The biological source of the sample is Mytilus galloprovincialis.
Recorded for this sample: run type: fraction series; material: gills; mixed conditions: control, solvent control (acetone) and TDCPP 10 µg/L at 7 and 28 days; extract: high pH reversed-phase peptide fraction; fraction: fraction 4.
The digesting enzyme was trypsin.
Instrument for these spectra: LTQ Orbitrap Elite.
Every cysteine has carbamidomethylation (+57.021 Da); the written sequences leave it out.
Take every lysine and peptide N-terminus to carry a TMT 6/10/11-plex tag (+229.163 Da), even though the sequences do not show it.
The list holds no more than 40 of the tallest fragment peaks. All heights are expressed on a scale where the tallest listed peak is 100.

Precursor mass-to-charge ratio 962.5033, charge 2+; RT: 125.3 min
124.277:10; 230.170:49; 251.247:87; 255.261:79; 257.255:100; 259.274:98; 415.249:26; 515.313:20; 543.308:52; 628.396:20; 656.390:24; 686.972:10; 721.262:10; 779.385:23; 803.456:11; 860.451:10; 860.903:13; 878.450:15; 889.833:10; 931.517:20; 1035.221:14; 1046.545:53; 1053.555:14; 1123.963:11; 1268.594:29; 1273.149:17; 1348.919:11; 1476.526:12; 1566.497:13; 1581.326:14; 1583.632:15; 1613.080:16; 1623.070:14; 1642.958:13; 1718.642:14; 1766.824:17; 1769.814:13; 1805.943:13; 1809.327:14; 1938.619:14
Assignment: GQQIFQDVENCK
Posterior probability: 99%
Formula: C77[13C]8H136N20[15N]2O26S
Intensity explained: 35%
Bond coverage: 7 of 11
Protein match: Trifunctional enzyme subunit alpha, mitochondrial (MGAL_10B033388, A0A8B6CMG1)
Protein positions: 122-133
Taxon: Mytilus galloprovincialis
Measured neutral mass: 1922.992 Da
Stretches of unproven order: G1-Q2, E9-K12
Annotation: 230.170 [tag ion], 415.249 [b(2)], 515.313 [a(3)], 543.308 [b(3)], 628.396 [a(4)], 656.390 [b(4)], 779.385 [y(4)], 803.456 [b(5)], 860.451 [y(5)-H2O], 878.450 [y(5)], 931.517 [b(6)], 1046.545 [b(7)], 1268.594 [y(8)]